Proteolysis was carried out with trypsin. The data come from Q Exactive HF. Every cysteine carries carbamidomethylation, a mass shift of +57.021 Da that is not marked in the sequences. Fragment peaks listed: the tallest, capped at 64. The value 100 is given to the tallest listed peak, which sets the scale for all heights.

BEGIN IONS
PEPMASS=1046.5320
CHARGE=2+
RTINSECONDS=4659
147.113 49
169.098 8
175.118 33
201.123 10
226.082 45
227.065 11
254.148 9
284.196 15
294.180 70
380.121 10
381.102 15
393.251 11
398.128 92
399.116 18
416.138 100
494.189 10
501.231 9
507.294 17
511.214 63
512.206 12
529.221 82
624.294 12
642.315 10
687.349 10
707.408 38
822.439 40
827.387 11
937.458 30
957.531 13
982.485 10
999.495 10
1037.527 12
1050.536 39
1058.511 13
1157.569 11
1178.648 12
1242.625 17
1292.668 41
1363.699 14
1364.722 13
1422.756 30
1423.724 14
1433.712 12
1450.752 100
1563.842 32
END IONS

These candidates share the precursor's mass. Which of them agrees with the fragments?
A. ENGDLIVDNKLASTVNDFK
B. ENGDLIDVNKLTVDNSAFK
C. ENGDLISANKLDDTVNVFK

Candidate C: ENGDLISANKLDDTVNVFK. Matches (b and y ions) = 7 for A, 7 for B and 16 for C.

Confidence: very strong
Peak assignments: 147.113 [y1], 201.123 [internal-IS], 226.082 [b2-H2O], 227.065 [b2-NH3], 294.180 [y2], 393.251 [y3], 398.128 [b4-H2O], 399.116 [b4-NH3], 416.138 [b4], 501.231 [a5], 507.294 [y4], 511.214 [b5-H2O], 512.206 [b5-NH3], 529.221 [b5], 624.294 [b6-H2O], 642.315 [b6], 707.408 [y6], 822.439 [y7], 937.458 [y8], 1037.527 [prec-H2O²⁺], 1050.536 [y9], 1178.648 [y10], 1292.668 [y11], 1363.699 [y12], 1433.712 [y13-NH3], 1450.752 [y13], 1563.842 [y14]